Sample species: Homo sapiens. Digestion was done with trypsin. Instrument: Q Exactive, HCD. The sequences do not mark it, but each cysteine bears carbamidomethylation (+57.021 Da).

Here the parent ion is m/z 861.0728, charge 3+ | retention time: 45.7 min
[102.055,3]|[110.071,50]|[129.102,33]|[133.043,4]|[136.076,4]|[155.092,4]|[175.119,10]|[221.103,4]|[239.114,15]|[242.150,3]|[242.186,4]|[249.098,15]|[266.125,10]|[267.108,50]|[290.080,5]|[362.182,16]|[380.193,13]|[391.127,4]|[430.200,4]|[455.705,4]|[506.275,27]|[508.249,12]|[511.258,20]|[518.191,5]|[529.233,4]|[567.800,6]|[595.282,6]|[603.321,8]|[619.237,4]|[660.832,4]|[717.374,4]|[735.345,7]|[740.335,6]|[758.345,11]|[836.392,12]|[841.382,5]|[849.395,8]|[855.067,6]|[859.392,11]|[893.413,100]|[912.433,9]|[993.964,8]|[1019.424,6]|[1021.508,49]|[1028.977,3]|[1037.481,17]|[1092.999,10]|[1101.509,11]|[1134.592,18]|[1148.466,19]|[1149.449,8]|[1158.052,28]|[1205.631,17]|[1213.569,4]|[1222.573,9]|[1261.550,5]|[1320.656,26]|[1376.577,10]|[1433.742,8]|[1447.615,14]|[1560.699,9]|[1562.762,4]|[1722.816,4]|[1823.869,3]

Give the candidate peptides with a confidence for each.
HQ(deam)IQSYTCEIDALKGTNDSLMR, probability 0.99

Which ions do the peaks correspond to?
ion	m/z
immonium E	102.06
immonium H	110.07
immonium C(cam)	133.04
immonium Y	136.08
y1	175.12
a2	239.11
IQ internal	242.15
LK internal	242.19
b2-H2O	249.10
b2	267.11
CE internal	290.08
b3-H2O	362.18
b3	380.19
TCE internal	391.13
b7++	430.20
y4	506.28
b4	508.25
y9++	511.26
CEID internal	518.19
y10++	567.80
b5	595.28
y11++	603.32
y12++	660.83
y13++	717.37
y6	735.35
b6-H2O	740.34
b6	758.35
y7	836.39
b7-H2O	841.38
p-H2O+++	855.07
b7	859.39
y8	893.41
y16++	912.43
y17++	993.96
b8	1019.42
y9	1021.51
y18-NH3++	1028.98
y18++	1037.48
y19-NH3++	1093.00
y19++	1101.51
y10	1134.59
b9	1148.47
y20++	1158.05
y11	1205.63
y21-H2O++	1213.57
y21++	1222.57
b10	1261.55
y12	1320.66
b11	1376.58
y13	1433.74
b12	1447.62
b13	1560.70
y15	1722.82
y16	1823.87